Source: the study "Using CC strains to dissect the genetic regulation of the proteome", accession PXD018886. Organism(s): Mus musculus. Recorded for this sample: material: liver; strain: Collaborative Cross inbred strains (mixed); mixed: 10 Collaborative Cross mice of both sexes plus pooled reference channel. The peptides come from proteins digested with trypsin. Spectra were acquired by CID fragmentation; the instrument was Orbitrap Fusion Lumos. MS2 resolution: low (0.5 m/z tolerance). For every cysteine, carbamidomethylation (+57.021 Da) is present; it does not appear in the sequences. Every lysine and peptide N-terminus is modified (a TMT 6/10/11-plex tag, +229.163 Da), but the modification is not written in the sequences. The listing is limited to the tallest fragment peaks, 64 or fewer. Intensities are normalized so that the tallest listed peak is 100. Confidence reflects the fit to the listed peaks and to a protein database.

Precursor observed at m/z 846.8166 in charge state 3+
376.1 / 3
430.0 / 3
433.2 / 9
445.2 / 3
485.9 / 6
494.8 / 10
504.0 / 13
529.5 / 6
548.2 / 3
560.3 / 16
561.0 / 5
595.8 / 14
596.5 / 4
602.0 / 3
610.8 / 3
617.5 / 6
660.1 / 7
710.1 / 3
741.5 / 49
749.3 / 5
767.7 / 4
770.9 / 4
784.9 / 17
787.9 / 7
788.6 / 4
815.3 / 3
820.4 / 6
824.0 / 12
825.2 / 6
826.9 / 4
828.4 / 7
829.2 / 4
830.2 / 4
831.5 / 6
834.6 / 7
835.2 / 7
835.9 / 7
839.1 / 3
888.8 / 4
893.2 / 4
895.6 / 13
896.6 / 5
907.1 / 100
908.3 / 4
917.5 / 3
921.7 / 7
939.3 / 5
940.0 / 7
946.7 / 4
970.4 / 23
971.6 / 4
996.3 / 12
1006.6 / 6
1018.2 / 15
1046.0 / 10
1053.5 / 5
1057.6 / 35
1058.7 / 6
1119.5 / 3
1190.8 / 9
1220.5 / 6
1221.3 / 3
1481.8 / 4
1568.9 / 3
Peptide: VYGSLASVLAQYSPQQLAGK
Match confidence: high, 99%
Chemical formula: C110[13C]8H190N26[15N]2O33
Share of listed intensity explained: 64%
Cleavages seen: 12 of 19
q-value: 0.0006
Organism: Mus musculus
Neutral mass: 2537.428 Da
Peptide ends: one end was not made by the enzyme
Residues whose order the peaks leave open: V1-L5, P14-L17
Fragment ions:
376.1 / 3 = y_1
430.0 / 3 = ?
433.2 / 9 = y_2
445.2 / 3 = ?
485.9 / 6 = ?
494.8 / 10 = ?
504.0 / 13 = y_3
529.5 / 6 = ?
548.2 / 3 = ?
560.3 / 16 = b_9^2
561.0 / 5 = ?
595.8 / 14 = b_10^2
596.5 / 4 = ?
602.0 / 3 = ?
610.8 / 3 = y_9^2
617.5 / 6 = ?
660.1 / 7 = ?
710.1 / 3 = ?
741.5 / 49 = b_12^2
749.3 / 5 = b_5
767.7 / 4 = ?
770.9 / 4 = ?
784.9 / 17 = b_13^2
787.9 / 7 = ?
788.6 / 4 = ?
815.3 / 3 = ?
820.4 / 6 = b_6
824.0 / 12 = ?
825.2 / 6 = ?
826.9 / 4 = ?
828.4 / 7 = ?
829.2 / 4 = ?
830.2 / 4 = ?
831.5 / 6 = ?
834.6 / 7 = ?
835.2 / 7 = ?
835.9 / 7 = ?
839.1 / 3 = ?
888.8 / 4 = ?
893.2 / 4 = ?
895.6 / 13 = y_15^2
896.6 / 5 = ?
907.1 / 100 = b_7
908.3 / 4 = b_7 13C
917.5 / 3 = ?
921.7 / 7 = ?
939.3 / 5 = ?
940.0 / 7 = ?
946.7 / 4 = ?
970.4 / 23 = y_7
971.6 / 4 = y_7 13C
996.3 / 12 = ?
1006.6 / 6 = b_8
1018.2 / 15 = b_17^2
1046.0 / 10 = ?
1053.5 / 5 = b_18^2
1057.6 / 35 = y_8
1058.7 / 6 = y_8 13C
1119.5 / 3 = b_9
1190.8 / 9 = b_10
1220.5 / 6 = y_9
1221.3 / 3 = y_9 13C
1481.8 / 4 = b_12
1568.9 / 3 = b_13